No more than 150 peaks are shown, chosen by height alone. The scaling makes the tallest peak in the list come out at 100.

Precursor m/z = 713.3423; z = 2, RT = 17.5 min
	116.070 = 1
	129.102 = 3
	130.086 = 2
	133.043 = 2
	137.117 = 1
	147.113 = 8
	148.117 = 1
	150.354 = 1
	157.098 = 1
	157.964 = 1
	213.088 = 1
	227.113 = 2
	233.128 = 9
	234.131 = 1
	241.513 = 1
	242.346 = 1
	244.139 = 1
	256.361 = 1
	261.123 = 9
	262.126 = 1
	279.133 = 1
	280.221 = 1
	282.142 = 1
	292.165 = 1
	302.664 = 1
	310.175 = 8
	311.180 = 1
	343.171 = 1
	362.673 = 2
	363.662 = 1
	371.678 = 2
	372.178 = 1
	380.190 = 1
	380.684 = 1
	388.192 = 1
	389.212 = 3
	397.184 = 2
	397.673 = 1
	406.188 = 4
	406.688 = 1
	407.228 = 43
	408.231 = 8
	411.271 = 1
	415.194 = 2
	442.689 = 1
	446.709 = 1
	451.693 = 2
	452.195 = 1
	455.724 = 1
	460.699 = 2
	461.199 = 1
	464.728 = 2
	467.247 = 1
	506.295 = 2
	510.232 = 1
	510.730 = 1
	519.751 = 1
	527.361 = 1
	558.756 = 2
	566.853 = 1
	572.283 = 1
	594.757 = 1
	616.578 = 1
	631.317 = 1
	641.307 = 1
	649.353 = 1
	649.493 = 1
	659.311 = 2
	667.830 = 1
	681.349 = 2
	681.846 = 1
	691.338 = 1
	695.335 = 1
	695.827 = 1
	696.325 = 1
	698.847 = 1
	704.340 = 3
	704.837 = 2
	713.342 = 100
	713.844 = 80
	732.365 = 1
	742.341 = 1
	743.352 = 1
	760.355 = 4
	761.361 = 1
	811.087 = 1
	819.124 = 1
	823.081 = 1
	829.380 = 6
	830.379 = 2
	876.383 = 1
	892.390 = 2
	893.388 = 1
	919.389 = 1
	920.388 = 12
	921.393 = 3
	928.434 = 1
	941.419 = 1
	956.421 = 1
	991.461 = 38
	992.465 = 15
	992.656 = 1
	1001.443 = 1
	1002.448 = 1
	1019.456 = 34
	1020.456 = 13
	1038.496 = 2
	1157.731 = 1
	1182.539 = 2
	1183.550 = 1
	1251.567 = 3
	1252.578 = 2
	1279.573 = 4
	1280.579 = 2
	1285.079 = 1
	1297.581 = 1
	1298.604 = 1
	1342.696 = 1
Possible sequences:
  SRGSPSSTC[Carbamidomethyl]VPYK (confidence 0.99)
Mods: carbamidomethylation on C9; Chemical formula: C59H96N18O21S; Precursor mass error: -1.2 ppm; Intensity explained: 88%; Cleavages seen: 9 of 12; Order not fixed by the main ion series: S1-R2, G3-S4, P5-S6
What each peak is: 129.102: y1-H2O, 130.086: y1-NH3, 133.043: immonium C(cam), 147.113: y1, 148.117: y1 iso1, 227.113: b2-NH3, 233.128: int. PY-CO, 234.131: int. PY-CO iso1, 244.139: b2, 261.123: int. PY, 262.126: int. PY iso1, 292.165: y2-H2O, 310.175: y2, 311.180: y2 iso1, 371.678: b8-H2O^2+, 372.178: b8-H2O^2+ iso1, 380.684: b8^2+, 388.192: b4, 407.228: y3, 408.231: y3 iso1, 451.693: b9-H2O^2+, 452.195: b9-H2O^2+ iso1, 460.699: b9^2+, 461.199: b9^2+ iso1, 506.295: y4, 510.232: b10^2+, 510.730: b10^2+ iso1, 519.751: y9^2+, 558.756: b11^2+, 572.283: b6, 631.317: a7, 641.307: b7-H2O, 659.311: b7, 704.340: precursor-H2O^2+, 704.837: precursor-H2O^2+ iso1, 713.342: precursor^2+, 713.844: precursor^2+ iso1, 732.365: a8, 742.341: b8-H2O, 760.355: b8, 761.361: b8 iso1, 892.390: a9, 893.388: a9 iso1, 920.388: b9, 921.393: b9 iso1, 991.461: a10, 992.465: a10 iso1, 1001.443: b10-H2O, 1002.448: b10-H2O iso1, 1019.456: b10, 1020.456: b10 iso1, 1038.496: y9, 1182.539: y11, 1183.550: y11 iso1, 1279.573: b12, 1280.579: b12 iso1

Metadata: The fragments were produced by HCD. Source: synthetic peptides.